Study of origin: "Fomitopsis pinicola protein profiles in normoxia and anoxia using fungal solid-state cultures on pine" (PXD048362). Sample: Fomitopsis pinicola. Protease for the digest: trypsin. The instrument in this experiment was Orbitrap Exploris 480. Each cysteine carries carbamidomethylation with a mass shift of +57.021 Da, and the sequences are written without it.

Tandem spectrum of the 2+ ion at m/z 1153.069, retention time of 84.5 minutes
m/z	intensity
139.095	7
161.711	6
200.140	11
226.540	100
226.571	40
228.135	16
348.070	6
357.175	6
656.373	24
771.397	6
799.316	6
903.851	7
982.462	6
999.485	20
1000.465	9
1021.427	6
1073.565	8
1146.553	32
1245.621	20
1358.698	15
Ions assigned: 200.140 a2, 228.135 b2, 357.175 b3, 656.373 y8, 771.397 y9, 982.462 y12-NH3, 999.485 y12, 1146.553 y13, 1245.621 y14, 1358.698 y15
Candidate: NLESSDTSLLVFGNGDGGGGPLAK
Estimated confidence: fairly confident
Mods: none
Calculated mass: 2304.1234 Da
Backbone bonds with an ion: 8 of 23
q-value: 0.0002
Measured neutral mass: 2304.123 Da